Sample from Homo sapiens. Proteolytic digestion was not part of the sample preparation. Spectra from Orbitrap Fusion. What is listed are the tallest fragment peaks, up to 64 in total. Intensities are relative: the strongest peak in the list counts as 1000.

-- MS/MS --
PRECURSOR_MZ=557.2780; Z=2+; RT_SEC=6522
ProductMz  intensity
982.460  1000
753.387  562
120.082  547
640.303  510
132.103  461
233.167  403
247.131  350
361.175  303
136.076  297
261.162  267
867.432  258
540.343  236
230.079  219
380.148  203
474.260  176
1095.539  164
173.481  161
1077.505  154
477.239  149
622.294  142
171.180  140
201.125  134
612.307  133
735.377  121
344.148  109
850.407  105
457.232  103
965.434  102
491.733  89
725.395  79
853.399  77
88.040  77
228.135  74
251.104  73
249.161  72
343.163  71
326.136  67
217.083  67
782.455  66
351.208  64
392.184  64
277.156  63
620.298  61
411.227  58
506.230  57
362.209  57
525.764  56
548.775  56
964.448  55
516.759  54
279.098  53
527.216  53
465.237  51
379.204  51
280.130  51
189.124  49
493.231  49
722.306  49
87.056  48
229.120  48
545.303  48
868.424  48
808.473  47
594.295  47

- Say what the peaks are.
  132.103 y1 +L; 247.131 y2 +D; 361.175 y3 +N; 474.260 y4 +L; 853.399 y7 +TDY; 261.162 b2 +FL; 362.209 b3 +T; 477.239 b4 +D; 640.303 b5 +Y; 753.387 b6 +L; 867.432 b7 +N; 982.460 b8 +D; 229.120 y2-H2O; 343.163 y3-H2O; 344.148 y3-NH3; 457.232 y4-NH3; 620.298 y5-NH3; 622.294 b5-H2O; 735.377 b6-H2O; 850.407 b7-NH3; 964.448 b8-H2O; 965.434 b8-NH3; 233.167 a2; 612.307 a5; 725.395 a6; 217.083 int. TD; 228.135 int. LN; 230.079 int. ND; 249.161 int. YL-CO; 251.104 int. DY-CO; 277.156 int. YL; 279.098 int. DY; 380.148 int. TDY; 392.184 int. DYL; 493.231 int. LTDY; 506.230 int. DYLN; 87.056 immonium N; 88.040 immonium D; 120.082 immonium F; 136.076 immonium Y

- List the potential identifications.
  FLTDYLNDL (confidence 99%)

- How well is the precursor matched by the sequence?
  That is an error of +2.2 ppm, since the calculated m/z is 557.2768.

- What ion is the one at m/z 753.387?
  m/z 753.387 represents b6, namely the first 6 residues (FLTDYL), charge 1+.